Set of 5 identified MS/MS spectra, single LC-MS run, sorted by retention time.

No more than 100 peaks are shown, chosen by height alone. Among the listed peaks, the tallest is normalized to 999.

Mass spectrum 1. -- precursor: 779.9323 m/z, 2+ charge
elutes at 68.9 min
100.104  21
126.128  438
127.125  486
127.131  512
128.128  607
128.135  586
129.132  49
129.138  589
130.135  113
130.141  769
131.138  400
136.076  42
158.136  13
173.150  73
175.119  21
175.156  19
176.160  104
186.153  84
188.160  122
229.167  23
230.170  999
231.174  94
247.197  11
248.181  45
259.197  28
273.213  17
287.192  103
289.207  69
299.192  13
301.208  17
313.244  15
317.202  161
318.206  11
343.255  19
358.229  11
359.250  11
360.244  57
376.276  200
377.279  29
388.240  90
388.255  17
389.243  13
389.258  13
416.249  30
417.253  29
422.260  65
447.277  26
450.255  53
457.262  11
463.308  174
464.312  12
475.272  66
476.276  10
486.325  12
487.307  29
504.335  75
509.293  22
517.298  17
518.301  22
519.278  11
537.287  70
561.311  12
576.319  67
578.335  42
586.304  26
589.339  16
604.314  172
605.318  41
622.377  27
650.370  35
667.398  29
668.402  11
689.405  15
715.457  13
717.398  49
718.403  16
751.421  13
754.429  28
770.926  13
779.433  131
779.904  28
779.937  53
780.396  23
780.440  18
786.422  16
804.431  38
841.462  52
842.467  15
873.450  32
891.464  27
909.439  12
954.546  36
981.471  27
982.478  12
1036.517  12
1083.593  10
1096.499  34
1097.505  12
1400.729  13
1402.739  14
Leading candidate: [TMT6plex]-SASELSSYQK[TMT6plex] at M+1
P(correct): 0.99
Fragment annotation: 126.128: reporter, 127.125: reporter, 127.131: reporter, 128.128: reporter, 128.135: reporter, 129.132: reporter, 129.138: reporter, 130.135: reporter, 130.141: reporter, 131.138: reporter, 136.076: imm(Y), 230.170: intact tag, 231.174: intact tag M+1, 289.207: a1, 317.202: b1, 318.206: b1 M+1, 359.250: y1-NH3, 360.244: a2, 376.276: y1, 377.279: y1 M+1, 388.240: b2, 389.243: b2 M+1, 447.277: a3, 457.262: b3-H2O, 475.272: b3, 476.276: b3 M+1, 486.325: y2-H2O, 487.307: y2-NH3, 504.335: y2, 576.319: a4, 586.304: b4-H2O, 604.314: b4, 605.318: b4 M+1, 650.370: y3-NH3, 667.398: y3, 668.402: y3 M+1, 689.405: a5, 717.398: b5, 718.403: b5 M+1, 754.429: y4, 779.433: prec²⁺, 779.937: prec²⁺ M+1, 780.440: prec²⁺ M+2, 786.422: b6-H2O, 804.431: b6, 841.462: y5, 842.467: y5 M+1, 873.450: b7-H2O, 891.464: b7, 954.546: y6, 1036.517: b8-H2O, 1083.593: y7

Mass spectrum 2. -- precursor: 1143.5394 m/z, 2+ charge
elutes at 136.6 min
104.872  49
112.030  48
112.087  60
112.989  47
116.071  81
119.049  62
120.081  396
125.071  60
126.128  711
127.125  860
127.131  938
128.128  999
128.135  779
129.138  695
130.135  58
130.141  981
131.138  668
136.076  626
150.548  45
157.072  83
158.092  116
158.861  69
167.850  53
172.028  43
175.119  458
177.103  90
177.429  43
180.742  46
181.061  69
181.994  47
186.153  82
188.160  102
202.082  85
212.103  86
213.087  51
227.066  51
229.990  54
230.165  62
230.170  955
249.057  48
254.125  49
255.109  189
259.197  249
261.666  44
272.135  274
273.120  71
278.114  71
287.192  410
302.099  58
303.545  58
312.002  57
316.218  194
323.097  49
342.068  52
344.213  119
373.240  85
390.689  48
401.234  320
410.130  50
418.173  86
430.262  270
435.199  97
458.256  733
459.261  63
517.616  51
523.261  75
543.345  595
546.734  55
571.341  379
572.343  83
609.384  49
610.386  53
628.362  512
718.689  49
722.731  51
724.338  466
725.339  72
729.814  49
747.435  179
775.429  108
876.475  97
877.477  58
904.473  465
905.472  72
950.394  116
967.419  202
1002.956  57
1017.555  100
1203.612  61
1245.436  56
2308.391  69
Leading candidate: [TMT6plex]-GGGGLGFELGEDQDNSAYNR at M+1
P(correct): 0.99
Fragment annotation: 112.087: imm(R-NH3), 120.081: imm(F), 126.128: reporter, 127.125: reporter, 127.131: reporter, 128.128: reporter, 128.135: reporter, 129.138: reporter, 130.135: reporter, 130.141: reporter, 131.138: reporter, 136.076: imm(Y), 158.092: y1-NH3, 175.119: y1, 202.082: int. NS, 230.170: intact tag, 255.109: int. NSA-H2O, 259.197: a1, 272.135: y2-NH3, 273.120: int. NSA, 278.114: int. YN, 287.192: b1, 302.099: int. GED, 316.218: a2, 344.213: b2, 373.240: a3, 401.234: b3, 430.262: a4, 435.199: y3-NH3, 458.256: b4, 459.261: b4 M+1, 523.261: y4, 543.345: a5, 571.341: b5, 572.343: b5 M+1, 628.362: b6, 724.338: y6, 725.339: y6 M+1, 747.435: a7, 775.429: b7, 876.475: a8, 877.477: a8 M+1, 904.473: b8, 905.472: b8 M+1, 950.394: y8-NH3, 967.419: y8, 1017.555: b9, 1203.612: b11

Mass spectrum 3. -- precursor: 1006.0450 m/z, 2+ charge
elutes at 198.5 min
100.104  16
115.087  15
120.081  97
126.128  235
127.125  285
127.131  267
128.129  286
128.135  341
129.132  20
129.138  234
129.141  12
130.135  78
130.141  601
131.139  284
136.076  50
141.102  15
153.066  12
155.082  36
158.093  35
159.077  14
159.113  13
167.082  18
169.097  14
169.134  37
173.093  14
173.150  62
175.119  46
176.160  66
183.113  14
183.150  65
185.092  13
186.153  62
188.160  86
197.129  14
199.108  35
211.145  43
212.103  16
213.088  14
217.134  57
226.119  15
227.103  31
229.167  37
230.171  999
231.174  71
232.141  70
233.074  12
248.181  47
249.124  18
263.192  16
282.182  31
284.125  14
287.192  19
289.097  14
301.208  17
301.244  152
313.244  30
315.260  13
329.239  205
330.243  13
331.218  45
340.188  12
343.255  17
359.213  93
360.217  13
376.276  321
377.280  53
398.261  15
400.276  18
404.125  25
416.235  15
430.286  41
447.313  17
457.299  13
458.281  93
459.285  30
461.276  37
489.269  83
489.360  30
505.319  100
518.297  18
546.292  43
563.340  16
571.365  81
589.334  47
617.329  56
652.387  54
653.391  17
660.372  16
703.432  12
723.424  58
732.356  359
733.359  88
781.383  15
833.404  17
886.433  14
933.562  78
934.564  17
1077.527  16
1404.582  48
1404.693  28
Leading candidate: [TMT6plex]-VC[Carbamidomethyl]GADTPFPLAFEK[TMT6plex] at M+1
P(correct): 0.99
Fragment annotation: 120.081: imm(F), 126.128: reporter, 127.125: reporter, 127.131: reporter, 128.129: reporter, 128.135: reporter, 129.132: reporter, 129.138: reporter, 129.141: reporter, 130.135: reporter, 130.141: reporter, 131.139: reporter, 230.171: intact tag, 231.174: intact tag M+1, 282.182: int. PLA, 289.097: int. C[Carbamidomethyl]GA, 301.244: a1, 329.239: b1, 330.243: b1 M+1, 376.276: y1, 377.280: y1 M+1, 404.125: int. C[Carbamidomethyl]GAD, 461.276: a2, 489.269: b2, 505.319: y2, 518.297: a3, 546.292: b3, 589.334: a4, 617.329: b4, 652.387: y3, 653.391: y3 M+1, 723.424: y4, 732.356: b5, 733.359: b5 M+1, 833.404: b6, 933.562: y6, 934.564: y6 M+1, 1077.527: b8

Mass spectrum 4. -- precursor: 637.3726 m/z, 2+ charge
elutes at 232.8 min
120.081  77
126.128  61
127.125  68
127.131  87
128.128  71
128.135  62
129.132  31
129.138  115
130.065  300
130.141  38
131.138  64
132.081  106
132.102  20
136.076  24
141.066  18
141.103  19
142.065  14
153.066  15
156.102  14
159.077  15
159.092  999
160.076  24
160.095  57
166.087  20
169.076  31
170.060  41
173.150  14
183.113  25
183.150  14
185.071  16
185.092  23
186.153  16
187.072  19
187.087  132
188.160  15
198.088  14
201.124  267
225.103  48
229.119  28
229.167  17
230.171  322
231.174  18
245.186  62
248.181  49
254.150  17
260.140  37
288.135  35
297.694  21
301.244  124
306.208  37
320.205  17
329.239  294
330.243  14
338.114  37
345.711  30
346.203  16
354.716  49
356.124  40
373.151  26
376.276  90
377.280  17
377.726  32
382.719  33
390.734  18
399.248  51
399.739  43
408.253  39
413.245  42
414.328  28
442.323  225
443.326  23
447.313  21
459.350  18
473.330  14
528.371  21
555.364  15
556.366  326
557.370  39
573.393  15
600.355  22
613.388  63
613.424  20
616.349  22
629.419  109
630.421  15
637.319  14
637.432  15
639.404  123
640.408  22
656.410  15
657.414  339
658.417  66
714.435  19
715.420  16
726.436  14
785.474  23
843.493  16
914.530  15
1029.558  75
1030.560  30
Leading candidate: [TMT6plex]-VINTWADIL
P(correct): 0.99
Fragment annotation: 126.128: reporter, 127.125: reporter, 127.131: reporter, 128.128: reporter, 128.135: reporter, 129.132: reporter, 129.138: reporter, 130.141: reporter, 131.138: reporter, 132.102: y1, 159.077: int. AD-CO, 159.092: imm(W), 160.095: imm(W) M+1, 187.072: int. AD, 201.124: int. DI-CO, 229.119: int. DI, 230.171: intact tag, 231.174: intact tag M+1, 245.186: y2, 260.140: int. TW-CO, 288.135: int. TW, 301.244: a1, 329.239: b1, 330.243: b1 M+1, 373.151: int. WAD, 414.328: a2, 442.323: b2, 443.326: b2 M+1, 528.371: a3, 556.366: b3, 557.370: b3 M+1, 629.419: a4, 630.421: a4 M+1, 639.404: b4-H2O, 640.408: b4-H2O M+1, 657.414: b4, 658.417: b4 M+1, 843.493: b5, 914.530: b6, 1029.558: b7, 1030.560: b7 M+1

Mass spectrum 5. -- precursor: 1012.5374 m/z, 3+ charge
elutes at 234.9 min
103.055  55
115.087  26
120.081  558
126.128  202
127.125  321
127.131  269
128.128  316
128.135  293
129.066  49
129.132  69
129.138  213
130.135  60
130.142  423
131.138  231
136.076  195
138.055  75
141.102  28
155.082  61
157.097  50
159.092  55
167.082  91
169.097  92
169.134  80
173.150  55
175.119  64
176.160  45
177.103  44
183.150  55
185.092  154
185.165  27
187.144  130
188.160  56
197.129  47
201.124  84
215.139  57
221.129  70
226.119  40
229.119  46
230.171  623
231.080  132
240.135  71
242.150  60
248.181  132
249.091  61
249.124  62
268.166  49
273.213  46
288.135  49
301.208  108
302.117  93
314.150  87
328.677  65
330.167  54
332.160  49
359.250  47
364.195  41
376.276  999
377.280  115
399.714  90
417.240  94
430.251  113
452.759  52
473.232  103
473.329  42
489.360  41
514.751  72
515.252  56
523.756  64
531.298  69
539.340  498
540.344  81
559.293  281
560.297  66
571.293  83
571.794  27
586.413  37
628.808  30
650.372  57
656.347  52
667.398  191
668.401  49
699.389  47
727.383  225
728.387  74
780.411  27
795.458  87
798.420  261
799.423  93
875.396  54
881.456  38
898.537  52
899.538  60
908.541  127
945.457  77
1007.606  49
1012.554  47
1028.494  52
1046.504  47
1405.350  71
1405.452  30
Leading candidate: [TMT6plex]-AEEPAAM[Oxidation]TIDLSGFTTFVLQQYK[TMT6plex] at M+1
P(correct): 0.99
Fragment annotation: 120.081: imm(F), 126.128: reporter, 127.125: reporter, 127.131: reporter, 128.128: reporter, 128.135: reporter, 129.132: reporter, 129.138: reporter, 130.135: reporter, 130.142: reporter, 131.138: reporter, 136.076: imm(Y), 141.102: int. PA-CO, 169.097: int. PA, 187.144: int. TI-CO, 197.129: int. TI-H2O, 201.124: int. LS, 215.139: int. TI, 221.129: int. FT-CO, 229.119: int. ID, 230.171: intact tag, 231.080: int. M[Oxidation]T-H2O, 240.135: int. PAA, 242.150: int. LQ, 249.091: int. M[Oxidation]T, 249.124: int. FT, 273.213: a1, 301.208: b1, 330.167: int. TID, 359.250: y1-NH3, 376.276: y1, 377.280: y1 M+1, 430.251: b2, 531.298: a3, 539.340: y2, 540.344: y2 M+1, 559.293: b3, 560.297: b3 M+1, 650.372: y3-NH3, 656.347: b4, 667.398: y3, 668.401: y3 M+1, 699.389: a5, 727.383: b5, 728.387: b5 M+1, 780.411: b6-H2O, 795.458: y4, 798.420: b6, 799.423: b6 M+1, 881.456: b7-CH4SO, 908.541: y5, 945.457: b7, 1007.606: y6, 1028.494: b8-H2O, 1046.504: b8

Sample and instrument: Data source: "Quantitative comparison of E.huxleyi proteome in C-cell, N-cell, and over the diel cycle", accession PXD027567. Taxon: Emiliania huxleyi. Enzymatic digestion was performed using trypsin. Instrument: Q Exactive HF, HCD.